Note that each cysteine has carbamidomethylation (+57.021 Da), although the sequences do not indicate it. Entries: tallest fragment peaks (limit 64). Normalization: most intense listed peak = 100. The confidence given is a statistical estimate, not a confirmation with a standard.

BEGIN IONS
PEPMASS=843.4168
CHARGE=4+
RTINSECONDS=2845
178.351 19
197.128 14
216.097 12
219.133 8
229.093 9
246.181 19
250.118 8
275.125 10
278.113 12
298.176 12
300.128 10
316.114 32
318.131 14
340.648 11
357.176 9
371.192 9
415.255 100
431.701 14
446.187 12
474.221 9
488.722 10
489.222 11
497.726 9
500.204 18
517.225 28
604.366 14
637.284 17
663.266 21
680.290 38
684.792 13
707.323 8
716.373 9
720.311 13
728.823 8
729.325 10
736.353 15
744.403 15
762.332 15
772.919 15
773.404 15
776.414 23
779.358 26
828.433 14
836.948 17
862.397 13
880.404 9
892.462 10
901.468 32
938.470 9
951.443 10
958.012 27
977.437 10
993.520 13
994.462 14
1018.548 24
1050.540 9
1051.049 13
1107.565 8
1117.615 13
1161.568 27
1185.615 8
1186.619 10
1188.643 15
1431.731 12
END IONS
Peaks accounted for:
246.181,y2
604.366,y6
776.414,y8
1018.548,y10
1117.615,y11
1188.643,y12
1431.731,y14
716.373,y14^2
772.919,y15^2
836.948,y16^2
901.468,y17^2
958.012,y18^2
993.520,y19^2
1050.540,y20^2
1107.565,y21^2
318.131,b2
446.187,b3
517.225,b4
680.290,b5
340.648,b5^2
779.358,b6
880.404,b7
994.462,b8
497.726,b8^2
728.823,b12^2
828.433,y16-NH3^2
892.462,y17-H2O^2
500.204,b4-NH3
663.266,b5-NH3
762.332,b6-NH3
862.397,b7-H2O
431.701,b7-H2O^2
977.437,b8-NH3
488.722,b8-H2O^2
489.222,b8-NH3^2
684.792,b11-NH3^2
720.311,b12-NH3^2
216.097,int TN
229.093,int NN
250.118,int NY-CO
278.113,int NY
300.128,int NNA
357.176,int QLD
371.192,int LEQ
729.325,b12^2 M+1
1051.049,y20^2 M+1
Plausible peptides: {"[+43.0058]-HHQAYVTNYNNALEQLDQAVNKGDASTVVK": "90%"}
Formula: C144H224N44O50
Calculated mass: 3369.6338 Da
Matched intensity: 67%
Neutral mass: 3369.638 Da
Residues the ladder does not order: H1-H2, D17-Q18, N21-K22, G23-D24, A25-V28, V29-K30

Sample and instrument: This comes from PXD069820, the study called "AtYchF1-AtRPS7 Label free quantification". Species: Arabidopsis thaliana. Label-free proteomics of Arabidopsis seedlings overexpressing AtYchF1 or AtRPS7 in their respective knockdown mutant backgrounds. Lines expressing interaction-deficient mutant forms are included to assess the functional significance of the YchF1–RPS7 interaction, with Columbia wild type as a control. Conditions of this sample: material: whole seedlings; time: 11 days old. The digestion used trypsin. The mass spectrometer used was Orbitrap Fusion Lumos, with HCD as the fragmentation method.